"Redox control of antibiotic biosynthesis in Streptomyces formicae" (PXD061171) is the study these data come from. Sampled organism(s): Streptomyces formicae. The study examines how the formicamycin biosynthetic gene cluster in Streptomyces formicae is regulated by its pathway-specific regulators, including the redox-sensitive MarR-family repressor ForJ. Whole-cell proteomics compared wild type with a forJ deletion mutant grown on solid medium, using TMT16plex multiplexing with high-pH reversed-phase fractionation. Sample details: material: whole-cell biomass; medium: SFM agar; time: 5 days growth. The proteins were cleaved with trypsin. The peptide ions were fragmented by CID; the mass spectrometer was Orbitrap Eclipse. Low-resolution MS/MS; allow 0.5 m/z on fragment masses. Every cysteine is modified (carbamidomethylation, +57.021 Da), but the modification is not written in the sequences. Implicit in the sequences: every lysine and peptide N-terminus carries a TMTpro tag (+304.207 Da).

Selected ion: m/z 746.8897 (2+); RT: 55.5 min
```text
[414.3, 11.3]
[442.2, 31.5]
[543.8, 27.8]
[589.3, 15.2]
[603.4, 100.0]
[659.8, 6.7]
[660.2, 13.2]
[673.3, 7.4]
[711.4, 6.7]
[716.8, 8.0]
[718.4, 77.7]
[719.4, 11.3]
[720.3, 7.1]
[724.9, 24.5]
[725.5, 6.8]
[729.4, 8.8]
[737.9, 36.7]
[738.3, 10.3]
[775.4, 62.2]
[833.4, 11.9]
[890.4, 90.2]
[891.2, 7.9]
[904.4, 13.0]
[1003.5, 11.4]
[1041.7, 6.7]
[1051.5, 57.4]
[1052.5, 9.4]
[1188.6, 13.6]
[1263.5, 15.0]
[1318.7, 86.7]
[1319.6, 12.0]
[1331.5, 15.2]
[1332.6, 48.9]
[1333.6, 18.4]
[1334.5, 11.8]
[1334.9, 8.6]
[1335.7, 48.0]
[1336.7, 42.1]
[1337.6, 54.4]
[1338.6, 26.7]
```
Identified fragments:
603.4	y5
718.4	y6
833.4	y7
904.4	y8
1051.5	y9
442.2	b1
589.3	b2
660.2	b3
775.4	b4
890.4	b5
1003.5	b6
1318.7	b9
659.8	b9++
414.3	a1
737.9	prec-H2O++
719.4	y6 13C
1052.5	y9 13C
1319.6	b9 13C
Best match: HFADDLTVDR - confident, 99%
Formula: C59[13C]7H102N16[15N]2O21 | Explained intensity: 61% | Bond coverage: 7 of 9 | From protein: Electron transfer flavoprotein subunit beta (KY5_0897c, A0A291Q352) | Position in protein: 20-29 | Protein's organism: Streptomyces formicae | Observed mass: 1491.765 Da | Residues the ladder does not order: T7-D9